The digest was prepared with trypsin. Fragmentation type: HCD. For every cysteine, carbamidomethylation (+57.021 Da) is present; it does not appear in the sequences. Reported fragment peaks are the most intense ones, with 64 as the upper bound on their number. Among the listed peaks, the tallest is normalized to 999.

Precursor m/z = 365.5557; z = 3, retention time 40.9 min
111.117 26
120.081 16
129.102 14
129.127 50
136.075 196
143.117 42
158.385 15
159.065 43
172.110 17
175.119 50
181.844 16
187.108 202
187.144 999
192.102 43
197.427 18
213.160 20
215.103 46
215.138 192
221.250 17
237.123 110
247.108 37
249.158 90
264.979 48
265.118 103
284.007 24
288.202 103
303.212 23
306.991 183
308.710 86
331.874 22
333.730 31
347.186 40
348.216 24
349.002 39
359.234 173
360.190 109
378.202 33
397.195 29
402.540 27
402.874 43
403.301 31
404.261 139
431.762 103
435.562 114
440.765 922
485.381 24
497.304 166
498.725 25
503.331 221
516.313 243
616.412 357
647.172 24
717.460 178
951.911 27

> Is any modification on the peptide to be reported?
None.

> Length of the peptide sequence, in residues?
The peptide is 9 residues long.

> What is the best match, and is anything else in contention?
TLYTLVTKR
Confidence: very high, 99%
Competing matches: none close

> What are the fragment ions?
187.144	a2
440.765	y7++
616.412	y5
503.331	y4
136.075	immonium Y
215.138	b2
717.460	y6
359.234	y6++
497.304	y8++
404.261	y3
237.123	int. YT-CO
360.190	b3-H2O
431.762	y7-H2O++
265.118	int. YT
308.710	y5++
175.119	y1
247.108	int. YT-H2O
378.202	b3
303.212	y2
331.874	y8+++
213.160	int. LV